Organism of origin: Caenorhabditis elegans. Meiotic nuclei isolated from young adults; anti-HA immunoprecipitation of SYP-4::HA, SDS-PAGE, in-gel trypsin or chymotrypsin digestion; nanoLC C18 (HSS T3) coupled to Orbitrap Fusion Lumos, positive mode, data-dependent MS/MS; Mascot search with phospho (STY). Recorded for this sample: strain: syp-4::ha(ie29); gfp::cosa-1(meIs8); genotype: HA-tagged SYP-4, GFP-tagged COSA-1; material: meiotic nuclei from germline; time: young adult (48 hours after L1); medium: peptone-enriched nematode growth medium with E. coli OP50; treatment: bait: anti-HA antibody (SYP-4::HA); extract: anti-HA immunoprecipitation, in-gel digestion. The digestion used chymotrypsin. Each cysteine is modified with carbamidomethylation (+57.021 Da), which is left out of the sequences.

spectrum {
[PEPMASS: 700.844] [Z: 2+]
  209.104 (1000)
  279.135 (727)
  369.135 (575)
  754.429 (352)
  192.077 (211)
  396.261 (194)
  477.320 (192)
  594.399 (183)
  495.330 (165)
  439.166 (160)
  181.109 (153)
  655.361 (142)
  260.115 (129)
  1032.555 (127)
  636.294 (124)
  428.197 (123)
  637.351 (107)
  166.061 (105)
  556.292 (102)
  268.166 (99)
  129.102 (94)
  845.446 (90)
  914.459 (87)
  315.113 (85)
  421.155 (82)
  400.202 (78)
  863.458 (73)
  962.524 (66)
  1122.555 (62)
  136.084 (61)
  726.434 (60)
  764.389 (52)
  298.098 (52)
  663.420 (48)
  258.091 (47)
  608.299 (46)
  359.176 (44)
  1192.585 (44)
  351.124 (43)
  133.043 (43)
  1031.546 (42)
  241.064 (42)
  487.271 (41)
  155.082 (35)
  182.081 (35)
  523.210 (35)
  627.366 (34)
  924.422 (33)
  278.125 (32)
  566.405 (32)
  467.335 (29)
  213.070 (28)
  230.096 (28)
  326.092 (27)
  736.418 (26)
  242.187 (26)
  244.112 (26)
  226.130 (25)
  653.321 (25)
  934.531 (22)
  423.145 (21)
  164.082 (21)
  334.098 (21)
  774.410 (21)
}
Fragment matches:
209.104	b2+
279.135	y2+
369.135	b3+
396.261	internal PGLK
594.399	internal PGLKVV
495.330	internal PGLKV
439.166	y3+
181.109	a2+
1032.555	y9+
636.294	b6+
428.197	internal CPGL
268.166	internal PGL
845.446	b8-H2O+
315.113	internal CPG
421.155	y3-H2O+
863.458	b8+
962.524	b9+
1122.555	b10+
764.389	b7+
298.098	internal HC
258.091	internal CP
608.299	a6+
359.176	internal VVC
1192.585	y10+
351.124	b3-H2O+
133.043	immonium C(cam)
487.271	internal KVVC
155.082	internal PG
182.081	y1+
523.210	b5+
230.096	internal CP-CO
242.187	internal LK
934.531	a9+
Sequence: AHCPGLKVVCPY [confident, 99%]
Mods: only the fixed ones; Chemical formula: C62H97N17O16S2; Theoretical neutral mass: 1399.6741 Da; Bonds covered: 9 of 11; Measured neutral mass: 1399.673 Da